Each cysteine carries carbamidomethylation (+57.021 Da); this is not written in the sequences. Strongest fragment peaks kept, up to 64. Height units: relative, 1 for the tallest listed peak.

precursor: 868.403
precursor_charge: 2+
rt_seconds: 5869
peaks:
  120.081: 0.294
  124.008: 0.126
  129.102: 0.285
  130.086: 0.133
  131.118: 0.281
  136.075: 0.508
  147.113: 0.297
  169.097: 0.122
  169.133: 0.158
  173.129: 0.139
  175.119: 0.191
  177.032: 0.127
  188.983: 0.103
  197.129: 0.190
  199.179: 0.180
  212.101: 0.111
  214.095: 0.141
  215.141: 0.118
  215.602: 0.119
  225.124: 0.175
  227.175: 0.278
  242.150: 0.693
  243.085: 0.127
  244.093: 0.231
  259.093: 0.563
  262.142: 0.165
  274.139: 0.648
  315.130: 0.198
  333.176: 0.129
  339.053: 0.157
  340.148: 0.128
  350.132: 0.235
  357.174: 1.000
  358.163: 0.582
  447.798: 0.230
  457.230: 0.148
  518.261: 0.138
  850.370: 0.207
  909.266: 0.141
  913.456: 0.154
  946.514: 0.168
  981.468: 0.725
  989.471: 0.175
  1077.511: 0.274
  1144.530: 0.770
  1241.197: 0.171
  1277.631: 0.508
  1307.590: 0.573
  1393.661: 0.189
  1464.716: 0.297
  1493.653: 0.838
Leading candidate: LQDAYYIFQEMADK as its M+1 isotope
Confidence: good, 90%
Intensity explained: 53%
Assigned peaks:
b3	357.174
y12	1493.653
y9	1144.530
y8	981.468
b2	242.150
y10	1307.590
immonium Y	136.075
y1	147.113
immonium F	120.081
y1-H2O	129.102
internal DAY	350.132
internal QD	244.093
y7-H2O	850.370
internal QDA	315.130
b2-NH3	225.124
y2	262.142
internal IFQE	518.261
y1-NH3	130.086
y3	333.176
b3-NH3	340.148

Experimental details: The analysed material came from Homo sapiens. enzyme=trypsin. Fragment ions were generated by HCD.